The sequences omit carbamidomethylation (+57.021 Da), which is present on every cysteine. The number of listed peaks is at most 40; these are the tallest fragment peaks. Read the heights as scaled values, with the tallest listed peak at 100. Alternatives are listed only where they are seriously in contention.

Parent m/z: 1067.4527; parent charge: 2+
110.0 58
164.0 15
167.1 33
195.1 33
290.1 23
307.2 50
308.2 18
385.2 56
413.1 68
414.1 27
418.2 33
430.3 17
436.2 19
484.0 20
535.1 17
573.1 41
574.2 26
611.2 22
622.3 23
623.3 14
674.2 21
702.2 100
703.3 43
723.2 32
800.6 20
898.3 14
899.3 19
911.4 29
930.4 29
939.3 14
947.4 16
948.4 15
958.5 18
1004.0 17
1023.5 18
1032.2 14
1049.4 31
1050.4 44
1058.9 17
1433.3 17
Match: AFGHCEPVSSDSHTSVECK
P(correct): 99%
PTMs: only the fixed ones
Mass error: +0.8 ppm
Explained intensity: 56%
Cleavages seen: 12 of 18
Neutral mass: 2132.891 Da
Stretches of unproven order: G3-H4, P7-V8, S9-D11, S12-H13, C18-K19
Peak identities: 702.2 b6 | 413.1 b4 | 110.0 immonium H | 385.2 a4 | 307.2 y2 | 703.3 b6 isotope | 573.1 b5 | 723.2 y6 | 930.4 y8-NH3 | 622.3 y5 | 290.1 y2-NH3 | 674.2 a6 | 436.2 y3 | 958.5 y17++ | 535.1 y4 | 947.4 y8 | 1032.2 y18++ | 898.3 b8

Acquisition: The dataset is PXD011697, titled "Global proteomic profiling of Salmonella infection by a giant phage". Derived from Salmonella phage SPN3US. Digestion of the proteins employed trypsin. Instrument used: Orbitrap Fusion Lumos. Fragment tolerance: 0.5 m/z.